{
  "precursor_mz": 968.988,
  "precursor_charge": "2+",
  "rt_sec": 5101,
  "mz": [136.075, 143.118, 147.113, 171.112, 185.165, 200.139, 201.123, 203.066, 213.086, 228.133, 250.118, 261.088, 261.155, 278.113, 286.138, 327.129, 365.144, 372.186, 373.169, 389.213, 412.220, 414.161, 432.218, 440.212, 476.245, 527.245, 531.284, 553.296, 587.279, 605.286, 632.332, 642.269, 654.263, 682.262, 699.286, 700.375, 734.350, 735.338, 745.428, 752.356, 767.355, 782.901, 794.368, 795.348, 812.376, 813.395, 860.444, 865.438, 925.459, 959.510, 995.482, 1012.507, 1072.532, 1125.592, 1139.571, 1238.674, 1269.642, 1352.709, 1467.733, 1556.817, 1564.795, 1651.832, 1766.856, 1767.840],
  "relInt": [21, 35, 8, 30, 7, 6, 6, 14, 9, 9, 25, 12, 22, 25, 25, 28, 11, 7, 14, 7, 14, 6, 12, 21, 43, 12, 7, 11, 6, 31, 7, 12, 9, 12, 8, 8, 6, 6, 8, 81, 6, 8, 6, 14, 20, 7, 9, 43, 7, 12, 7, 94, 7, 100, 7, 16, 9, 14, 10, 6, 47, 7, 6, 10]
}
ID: AVDSPDNIIFIFESQNK
Confidence: almost certain
Theoretical neutral mass: 1935.9578 Da | Bond coverage: 15 of 16 | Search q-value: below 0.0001 | Protein: DNA sliding clamp PCNA (100121590, A0A7M7G5P3) | Location: 92-108 | Taxon: Nasonia vitripennis | Observed mass: 1935.961 Da | Residues the ladder does not order: A1-V2
Matched peaks:
143.118: a2
147.113: y1
171.112: b2
200.139: internal NI-CO
203.066: internal DS
213.086: internal PD
228.133: internal NI
261.155: y2
286.138: b3
327.129: internal PDN
372.186: y3-NH3
373.169: b4
389.213: y3
414.161: internal SPDN
440.212: internal PDNI
476.245: y4
553.296: internal PDNII
587.279: y5-H2O
605.286: y5
682.262: b7-NH3
699.286: b7
734.350: y6-H2O
752.356: y6
782.901: y13++
794.368: b8-H2O
795.348: b8-NH3
812.376: b8
865.438: y7
925.459: b9
995.482: y8-NH3
1012.507: y8
1072.532: b10
1125.592: y9
1238.674: y10
1352.709: y11
1467.733: y12
1564.795: y13
1651.832: y14
1766.856: y15
Looks chimeric with: NYSPYYNTIDDLKDQIVDLTVGNNK, charge 3, m/z 968.14; its peaks: b2 278.113, b3 365.144, y4 432.218, y5 531.284, y6 632.332, y8 860.444, y9 959.510

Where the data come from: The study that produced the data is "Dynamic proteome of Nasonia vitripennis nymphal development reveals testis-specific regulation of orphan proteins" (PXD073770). Organism: Nasonia vitripennis. Proteins were proteolysed with trypsin. Tandem mass spectra were obtained on Q Exactive HF.